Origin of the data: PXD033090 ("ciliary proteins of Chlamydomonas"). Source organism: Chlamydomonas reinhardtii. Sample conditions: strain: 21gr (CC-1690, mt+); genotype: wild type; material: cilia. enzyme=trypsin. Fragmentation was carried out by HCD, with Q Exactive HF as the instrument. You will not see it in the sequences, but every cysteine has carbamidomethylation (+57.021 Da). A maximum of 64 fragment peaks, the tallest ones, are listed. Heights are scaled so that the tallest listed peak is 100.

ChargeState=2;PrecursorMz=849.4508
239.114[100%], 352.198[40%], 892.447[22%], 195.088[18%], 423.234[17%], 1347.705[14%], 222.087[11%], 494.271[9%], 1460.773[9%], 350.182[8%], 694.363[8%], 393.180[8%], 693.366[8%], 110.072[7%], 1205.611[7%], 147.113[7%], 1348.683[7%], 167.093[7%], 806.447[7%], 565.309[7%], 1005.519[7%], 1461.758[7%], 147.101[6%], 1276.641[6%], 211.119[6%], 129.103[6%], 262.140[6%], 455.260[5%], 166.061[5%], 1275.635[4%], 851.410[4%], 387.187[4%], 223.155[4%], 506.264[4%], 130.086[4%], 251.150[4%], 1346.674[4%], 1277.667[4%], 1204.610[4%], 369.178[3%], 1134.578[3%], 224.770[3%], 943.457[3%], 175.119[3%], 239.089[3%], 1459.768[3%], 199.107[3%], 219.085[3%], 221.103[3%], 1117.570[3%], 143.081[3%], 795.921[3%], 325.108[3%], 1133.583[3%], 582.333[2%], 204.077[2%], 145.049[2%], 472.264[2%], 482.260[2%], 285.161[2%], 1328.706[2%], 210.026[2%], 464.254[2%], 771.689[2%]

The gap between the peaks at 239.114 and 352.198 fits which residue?
With a residue mass of 113.084, leucine or isoleucine (L/I) matches the gap of 113.084.

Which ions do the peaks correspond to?
147.113 y(1), 262.140 y(2), 393.180 y(3), 506.264 y(4), 892.447 y(8), 1005.519 y(9), 1133.583 y(10), 1204.610 y(11), 1459.768 y(14), 239.114 b(2), 352.198 b(3), 423.234 b(4), 494.271 b(5), 565.309 b(6), 693.366 b(7), 806.447 b(8), 129.103 y(1)-H2O, 130.086 y(1)-NH3, 221.103 b(2)-H2O, 211.119 a(2), 143.081 internal-AA, 199.107 internal-PT, 223.155 internal-HI-CO, 251.150 internal-HI, 387.187 internal-PTST, 110.072 immonium H, 1134.578 y(10) isotope

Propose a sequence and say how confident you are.
1. THIAAAQLPTSTIMDK	0.99

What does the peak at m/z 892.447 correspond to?
You are looking at y(8) at m/z 892.447, which corresponds to the last 8 residues (PTSTIMDK), charge 1+.